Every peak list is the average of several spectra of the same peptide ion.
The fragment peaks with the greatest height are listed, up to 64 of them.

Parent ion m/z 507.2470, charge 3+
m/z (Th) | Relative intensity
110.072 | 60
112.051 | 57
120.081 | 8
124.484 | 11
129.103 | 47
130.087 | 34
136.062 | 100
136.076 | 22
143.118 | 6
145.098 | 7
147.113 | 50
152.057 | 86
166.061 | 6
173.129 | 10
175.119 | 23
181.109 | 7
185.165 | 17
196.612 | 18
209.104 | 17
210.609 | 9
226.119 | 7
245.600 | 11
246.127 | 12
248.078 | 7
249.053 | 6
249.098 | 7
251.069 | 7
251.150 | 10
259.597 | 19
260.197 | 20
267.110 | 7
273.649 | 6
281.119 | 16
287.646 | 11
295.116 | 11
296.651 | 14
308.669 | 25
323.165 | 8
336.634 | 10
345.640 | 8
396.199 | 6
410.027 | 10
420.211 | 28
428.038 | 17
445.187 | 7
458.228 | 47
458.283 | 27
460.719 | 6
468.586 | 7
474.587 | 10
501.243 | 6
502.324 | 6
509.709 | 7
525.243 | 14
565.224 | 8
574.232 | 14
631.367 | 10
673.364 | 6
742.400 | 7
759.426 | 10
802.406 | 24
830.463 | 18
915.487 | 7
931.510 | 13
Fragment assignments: 147.113 -> y1+ +K; 260.197 -> y2+ +L; 502.324 -> y4+ +EI; 631.367 -> y5+ +E; 759.426 -> y6+ +Q; 830.463 -> y7+ +A; 931.510 -> y8+ +T; 259.597 -> b4++; 295.116 -> b5++ +A; 345.640 -> b6++ +T; 445.187 -> b8++ +AQ; 509.709 -> b9++ +E; 574.232 -> b10++ +E; 129.103 -> y1-H2O+; 130.087 -> y1-NH3+; 742.400 -> y6-NH3+; 336.634 -> b6-H2O++; 565.224 -> b10-H2O++; 474.587 -> precursor-H3PO4+++; 501.243 -> precursor-H2O+++; 110.072 -> imm H
Potential peptides: {"GRSH(ph)ATAQEEILK": "99%"}
PTMs: phosphorylation on H4
Elemental formula: C60H103N20O24P
Matched intensity: 33%
Bond coverage: 9 of 12
Source protein: RNA polymerase sigma factor RpoD (rpoD, P00579)
Position in protein: 239-251

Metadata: The biological source of the sample is Escherichia coli. Fragmentation used: HCD.